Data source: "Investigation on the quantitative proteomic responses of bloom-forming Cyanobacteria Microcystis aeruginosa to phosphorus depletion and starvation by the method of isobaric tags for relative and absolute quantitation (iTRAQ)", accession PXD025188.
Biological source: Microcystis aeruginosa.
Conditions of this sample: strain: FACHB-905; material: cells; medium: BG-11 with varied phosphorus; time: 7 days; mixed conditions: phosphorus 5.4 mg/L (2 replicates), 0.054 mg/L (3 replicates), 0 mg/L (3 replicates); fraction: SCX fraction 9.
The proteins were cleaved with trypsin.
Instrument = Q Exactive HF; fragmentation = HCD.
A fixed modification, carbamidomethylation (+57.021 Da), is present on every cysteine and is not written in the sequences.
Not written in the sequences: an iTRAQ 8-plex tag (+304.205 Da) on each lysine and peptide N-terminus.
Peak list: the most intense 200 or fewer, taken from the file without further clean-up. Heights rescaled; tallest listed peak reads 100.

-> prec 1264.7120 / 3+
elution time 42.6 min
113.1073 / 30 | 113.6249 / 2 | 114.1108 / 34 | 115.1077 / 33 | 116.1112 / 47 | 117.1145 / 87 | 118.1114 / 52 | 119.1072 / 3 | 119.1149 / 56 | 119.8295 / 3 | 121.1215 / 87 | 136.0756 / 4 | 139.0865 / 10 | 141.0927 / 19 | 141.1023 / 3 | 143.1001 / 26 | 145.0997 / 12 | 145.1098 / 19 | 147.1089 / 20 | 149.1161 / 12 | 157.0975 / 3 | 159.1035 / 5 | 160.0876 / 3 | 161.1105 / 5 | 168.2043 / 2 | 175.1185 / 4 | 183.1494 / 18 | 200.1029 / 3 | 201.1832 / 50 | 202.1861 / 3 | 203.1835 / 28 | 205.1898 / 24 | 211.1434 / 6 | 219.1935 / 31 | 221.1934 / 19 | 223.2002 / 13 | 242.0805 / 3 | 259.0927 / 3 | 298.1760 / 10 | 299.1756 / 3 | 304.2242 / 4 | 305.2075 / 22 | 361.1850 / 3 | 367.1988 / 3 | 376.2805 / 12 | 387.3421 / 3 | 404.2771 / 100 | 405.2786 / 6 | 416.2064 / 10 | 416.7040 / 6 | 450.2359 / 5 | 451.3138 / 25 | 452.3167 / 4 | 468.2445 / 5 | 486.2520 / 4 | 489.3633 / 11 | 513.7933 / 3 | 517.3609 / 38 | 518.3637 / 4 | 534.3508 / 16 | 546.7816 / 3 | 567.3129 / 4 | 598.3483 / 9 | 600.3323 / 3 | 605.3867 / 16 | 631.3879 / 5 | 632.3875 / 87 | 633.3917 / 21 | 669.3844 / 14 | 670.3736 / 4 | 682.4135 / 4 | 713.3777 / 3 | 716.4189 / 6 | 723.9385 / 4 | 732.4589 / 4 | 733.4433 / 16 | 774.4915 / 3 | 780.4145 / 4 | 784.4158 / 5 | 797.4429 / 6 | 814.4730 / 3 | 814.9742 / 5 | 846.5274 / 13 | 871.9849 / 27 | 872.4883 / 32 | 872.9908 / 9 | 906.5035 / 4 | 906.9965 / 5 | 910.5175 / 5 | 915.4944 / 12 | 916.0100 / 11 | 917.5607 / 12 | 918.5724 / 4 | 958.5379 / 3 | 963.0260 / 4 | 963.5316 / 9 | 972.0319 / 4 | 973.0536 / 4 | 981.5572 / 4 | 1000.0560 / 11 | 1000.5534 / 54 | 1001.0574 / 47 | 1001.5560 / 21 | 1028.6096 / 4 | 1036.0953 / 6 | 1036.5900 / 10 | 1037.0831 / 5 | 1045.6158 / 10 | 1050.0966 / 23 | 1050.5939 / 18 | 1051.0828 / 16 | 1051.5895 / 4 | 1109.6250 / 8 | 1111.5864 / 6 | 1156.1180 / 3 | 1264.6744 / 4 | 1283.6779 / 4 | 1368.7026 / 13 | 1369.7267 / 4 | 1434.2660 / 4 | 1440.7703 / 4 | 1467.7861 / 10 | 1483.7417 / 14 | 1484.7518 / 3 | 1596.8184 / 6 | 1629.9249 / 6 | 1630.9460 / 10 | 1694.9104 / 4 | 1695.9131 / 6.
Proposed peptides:
  VLN[+0.9840]GLKETYN[+0.9840]SLGVPISSTVQAIQAM[+15.9949]K	0.99
Mods: deamidation on N3, deamidation on N10 and oxidation on M26 | Theoretical neutral mass: 3791.1159 Da | Matched intensity: 66% | Bonds covered: 15 of 26 | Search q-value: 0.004 | Protein's organism: Microcystis aeruginosa | Measured neutral mass: 3791.114 Da | Order not fixed by the main ion series: G4-E7, T8-Y9, L12-G13, V14-V20
Peak assignments:
| m/z | ion |
|---|---|
| 113.11 | reporter ion |
| 114.11 | reporter ion |
| 115.11 | reporter ion |
| 116.11 | reporter ion |
| 117.11 | reporter ion |
| 118.11 | reporter ion |
| 119.11 | reporter ion |
| 119.11 | reporter ion |
| 121.12 | reporter ion |
| 136.08 | imm. Y |
| 157.10 | internal GV |
| 183.15 | internal PI-CO |
| 200.10 | internal QA |
| 211.14 | internal PI |
| 298.18 | internal PIS |
| 305.21 | cleaved tag |
| 376.28 | a1 |
| 404.28 | b1 |
| 405.28 | b1 M+1 |
| 451.31 | y1 |
| 452.32 | y1 M+1 |
| 486.25 | internal PISST |
| 489.36 | a2 |
| 517.36 | b2 |
| 518.36 | b2 M+1 |
| 534.35 | y2-CH4SO |
| 598.35 | y2 |
| 605.39 | y3-CH4SO |
| 632.39 | b3 |
| 633.39 | b3 M+1 |
| 669.38 | y3 |
| 682.41 | b7++ |
| 723.94 | b8-H2O++ |
| 733.44 | y4-CH4SO |
| 780.41 | y4-NH3 |
| 797.44 | y4 |
| 814.47 | b9++ |
| 814.97 | b9++ M+1 |
| 846.53 | y5-CH4SO |
| 871.98 | b10++ |
| 872.49 | b10++ M+1 |
| 872.99 | b10++ M+2 |
| 906.50 | b11-H2O++ |
| 910.52 | y5 |
| 915.49 | b11++ |
| 917.56 | y6-CH4SO |
| 963.53 | b12-NH3++ |
| 973.05 | y16-H2O++ |
| 981.56 | y6 |
| 1000.55 | b13++ |
| 1001.06 | b13++ M+1 |
| 1001.56 | b13++ M+2 |
| 1045.62 | y7-CH4SO |
| 1109.63 | y7 |
| 1629.92 | y13-CH4SO |
| 1694.91 | y26++ |